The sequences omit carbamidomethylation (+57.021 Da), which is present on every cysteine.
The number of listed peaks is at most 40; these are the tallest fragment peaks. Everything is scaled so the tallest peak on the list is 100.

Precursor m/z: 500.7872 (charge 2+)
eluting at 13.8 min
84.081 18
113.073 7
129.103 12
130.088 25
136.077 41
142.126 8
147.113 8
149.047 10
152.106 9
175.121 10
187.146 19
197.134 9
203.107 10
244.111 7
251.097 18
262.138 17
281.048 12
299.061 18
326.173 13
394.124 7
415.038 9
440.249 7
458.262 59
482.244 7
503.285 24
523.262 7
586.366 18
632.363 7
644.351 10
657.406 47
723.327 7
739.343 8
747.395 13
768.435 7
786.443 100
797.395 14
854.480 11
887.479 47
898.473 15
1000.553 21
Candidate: LTEAKPVDK
Conf.: very high
Runners-up: none
PTMs: none; Formula: C44H77N11O15; Calculated mass: 999.5601 Da; Intensity explained: 56%; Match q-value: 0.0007; Protein: Large ribosomal subunit protein bL12m (MRPL12, P52815); Residues: 134-142; Organism: Homo sapiens; Neutral mass: 999.560 Da
Peak assignments:
84.081  K-17 immonium
129.103  y1-18
130.088  y1-17
147.113  y1
187.146  a2
262.138  y2
326.173  b3-18
440.249  y4-18
458.262  y4
586.366  y5
657.406  y6
768.435  y7-18
786.443  y7
887.479  y8

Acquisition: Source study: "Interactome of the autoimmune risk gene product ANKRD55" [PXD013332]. Taxon: Homo sapiens. The sample: strain: HEK293; material: cells; genotype: overexpression of FLAG-ANKRD55 isoform 001; extract: total protein extract, FLAG immunoprecipitate; method: nanoLC-MS/MS, LTQ Orbitrap XL, DDA CID. Digest: trypsin. Fragmented using CID.